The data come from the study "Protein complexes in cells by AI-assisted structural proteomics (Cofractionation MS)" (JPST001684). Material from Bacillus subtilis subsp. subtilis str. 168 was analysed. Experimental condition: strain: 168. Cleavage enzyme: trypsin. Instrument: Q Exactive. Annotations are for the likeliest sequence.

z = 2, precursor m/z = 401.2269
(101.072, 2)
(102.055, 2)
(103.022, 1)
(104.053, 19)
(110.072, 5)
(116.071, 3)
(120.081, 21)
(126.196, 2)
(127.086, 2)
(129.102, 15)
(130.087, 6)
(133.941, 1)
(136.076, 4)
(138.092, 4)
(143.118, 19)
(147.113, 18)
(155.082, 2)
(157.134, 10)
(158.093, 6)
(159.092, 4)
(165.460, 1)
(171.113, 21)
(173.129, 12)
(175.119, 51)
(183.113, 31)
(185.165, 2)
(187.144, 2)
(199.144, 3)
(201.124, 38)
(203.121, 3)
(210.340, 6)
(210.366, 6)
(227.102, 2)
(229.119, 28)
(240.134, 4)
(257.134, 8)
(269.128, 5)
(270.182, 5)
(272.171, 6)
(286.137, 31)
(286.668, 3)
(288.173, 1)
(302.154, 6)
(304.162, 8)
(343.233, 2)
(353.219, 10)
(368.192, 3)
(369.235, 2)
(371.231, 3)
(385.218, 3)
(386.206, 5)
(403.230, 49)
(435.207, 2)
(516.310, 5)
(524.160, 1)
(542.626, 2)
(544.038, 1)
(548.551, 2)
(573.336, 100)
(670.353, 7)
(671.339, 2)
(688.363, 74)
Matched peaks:
175.119 → y1 +R
304.162 → y2 +E
403.230 → y3 +V
516.310 → y4 +I
573.336 → y5 +G
688.363 → y6 +D
229.119 → b2 +LD
286.137 → b3 +G
158.093 → y1-NH3
385.218 → y3-H2O
386.206 → y3-NH3
670.353 → y6-H2O
671.339 → y6-NH3
201.124 → a2
143.118 → internal-GI-CO
171.113 → internal-GI
270.182 → internal-GIV
102.055 → immonium E
Peptide call: LDGIVER (confidence 99%)
Mods: none; Calculated mass: 800.4392 Da; Intensity explained: 65%; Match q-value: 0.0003; Source protein: DNA methyltransferase A (dnmA, O31504)